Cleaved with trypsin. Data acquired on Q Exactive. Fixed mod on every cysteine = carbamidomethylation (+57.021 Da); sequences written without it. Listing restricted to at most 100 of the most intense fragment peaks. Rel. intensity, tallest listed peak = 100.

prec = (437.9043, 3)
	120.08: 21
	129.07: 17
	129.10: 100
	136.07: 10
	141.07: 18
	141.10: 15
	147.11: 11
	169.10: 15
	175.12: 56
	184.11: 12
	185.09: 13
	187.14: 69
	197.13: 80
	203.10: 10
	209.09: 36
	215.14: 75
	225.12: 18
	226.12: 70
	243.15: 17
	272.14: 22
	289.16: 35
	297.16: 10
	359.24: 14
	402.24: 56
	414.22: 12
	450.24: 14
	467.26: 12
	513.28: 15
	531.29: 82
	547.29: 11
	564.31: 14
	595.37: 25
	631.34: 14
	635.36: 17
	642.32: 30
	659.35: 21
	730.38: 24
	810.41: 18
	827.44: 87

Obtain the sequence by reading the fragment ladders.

Neutral mass 1310.691 Da (precursor m/z 437.9043, 3+).

y series, C-terminal residue first, counted from water plus a proton (19.018):
y1 175.12: +156.10 = R
y2 289.16: +114.04 = N
y3 402.24: +113.08 = L/I
y4 531.29: +129.05 = E
y5 659.35: +128.06 = Q
y6 730.38: +71.03 = A
y7 827.44: +97.06 = P
Mass difference, last y ion to MH+: 484.26 = a gap (residues unknown)

These steps get as far as (484.26 Da)PAQELNR, leaving the gaps open. Any L could be I.

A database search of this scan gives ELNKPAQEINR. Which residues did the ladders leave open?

The gap of 484.26 is ELNK, calculated 484.265.
Calculated mass 1310.694 Da; observed 1310.691 Da.

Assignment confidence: firm
Peak labels: internal PA-CO 141.10; internal PA 169.10; y1 175.12; a2 215.14; b2-H2O 225.12; internal NK 243.15; y2-NH3 272.14; y2 289.16; internal PAQ 297.16; y3 402.24; y7(2+) 414.22; b4-H2O 467.26; y4-H2O 513.28; y4 531.29; b5-H2O 564.31; b6-H2O 635.36; y5-NH3 642.32; y5 659.35; y6 730.38; y7-NH3 810.41; y7 827.44